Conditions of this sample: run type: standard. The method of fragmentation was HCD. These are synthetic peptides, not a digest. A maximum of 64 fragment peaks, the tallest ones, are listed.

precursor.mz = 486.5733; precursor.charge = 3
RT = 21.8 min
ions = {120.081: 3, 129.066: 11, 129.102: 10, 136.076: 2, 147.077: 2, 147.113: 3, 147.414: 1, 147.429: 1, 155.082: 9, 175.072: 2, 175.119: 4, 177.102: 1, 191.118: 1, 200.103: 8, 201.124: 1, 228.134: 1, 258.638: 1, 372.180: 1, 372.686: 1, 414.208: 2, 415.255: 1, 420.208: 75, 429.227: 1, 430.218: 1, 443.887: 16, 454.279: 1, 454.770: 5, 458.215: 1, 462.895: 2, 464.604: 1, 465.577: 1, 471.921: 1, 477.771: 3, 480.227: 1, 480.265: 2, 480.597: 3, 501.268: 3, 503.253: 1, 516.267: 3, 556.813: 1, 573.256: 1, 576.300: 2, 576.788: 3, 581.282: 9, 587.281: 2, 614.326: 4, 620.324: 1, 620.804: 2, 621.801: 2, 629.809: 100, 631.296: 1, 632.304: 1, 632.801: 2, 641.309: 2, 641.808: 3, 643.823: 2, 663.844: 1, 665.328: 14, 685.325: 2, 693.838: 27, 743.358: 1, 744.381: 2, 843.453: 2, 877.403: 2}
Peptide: AGAPC[Carbamidomethyl]TRLDGHFR
Confidence: almost certain, 99%
Calculated monoisotopic mass: 1456.6994 Da
Explained intensity: 75%
Backbone bonds with an ion: 9 of 12
Residues the ladder does not order: T6-R7, G10-F12
What each peak is: [(120.08, "immonium F"), (129.07, "b2"), (175.12, "y1"), (200.10, "b3"), (258.64, "y4 2+"), (420.21, "y10 3+"), (443.89, "y11 3+"), (462.90, "y12 3+"), (501.27, "y8 2+"), (516.27, "y4"), (581.28, "y9 2+"), (620.80, "y10-H2O 2+"), (629.81, "y10 2+"), (631.30, "y5"), (665.33, "y11 2+"), (685.33, "y12-NH3 2+"), (693.84, "y12 2+"), (744.38, "y6")]